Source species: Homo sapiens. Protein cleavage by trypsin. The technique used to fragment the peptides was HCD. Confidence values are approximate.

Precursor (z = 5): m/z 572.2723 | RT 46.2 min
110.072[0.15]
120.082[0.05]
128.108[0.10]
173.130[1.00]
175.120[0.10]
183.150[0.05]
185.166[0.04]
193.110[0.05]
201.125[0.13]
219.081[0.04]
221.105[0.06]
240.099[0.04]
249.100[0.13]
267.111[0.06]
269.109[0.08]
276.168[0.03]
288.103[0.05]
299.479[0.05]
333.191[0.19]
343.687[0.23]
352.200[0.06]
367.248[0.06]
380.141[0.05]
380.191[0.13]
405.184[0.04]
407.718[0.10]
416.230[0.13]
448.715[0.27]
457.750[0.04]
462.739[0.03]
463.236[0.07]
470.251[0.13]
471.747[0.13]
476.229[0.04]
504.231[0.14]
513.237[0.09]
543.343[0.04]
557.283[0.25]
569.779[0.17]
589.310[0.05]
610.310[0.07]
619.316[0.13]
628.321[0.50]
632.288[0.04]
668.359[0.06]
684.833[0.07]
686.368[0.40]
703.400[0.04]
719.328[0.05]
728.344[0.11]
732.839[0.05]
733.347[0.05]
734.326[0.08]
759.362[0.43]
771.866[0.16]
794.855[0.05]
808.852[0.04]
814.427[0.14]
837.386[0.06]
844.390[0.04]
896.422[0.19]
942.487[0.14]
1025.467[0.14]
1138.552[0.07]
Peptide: [+42.0106]-SIPLRGFDQQMSSMVIEHMASHGTR
Chance of being right: 0.90
Molecular formula: C120H193N37O38S3
Calculated mass: 2856.3469 Da
Error: -7.6 ppm
Species: Homo sapiens
Neutral mass: 2856.325 Da
Stretches of unproven order: S1-Q10
Peak assignments: y1 175.120; y2 276.168; y3 333.191; y4 470.251; y5 557.283; y6 628.321; y7 759.362; y8 896.422; y8++ 448.715; y8+++ 299.479; y9 1025.467; y9++ 513.237; y10 1138.552; y10++ 569.779; y10+++ 380.191; y11++ 619.316; y12++ 684.833; y13++ 728.344; y14++ 771.866; y15++ 837.386; y6-H2O 610.310; y9-H2O++ 504.231; int. MS 219.081; int. EH-H2O 249.100; int. EH 267.111; int. HM 269.109; int. PLR 367.248; int. SSMV 405.184; int. RGFD 476.229; int. PLRGFD 686.368; H immonium 110.072; F immonium 120.082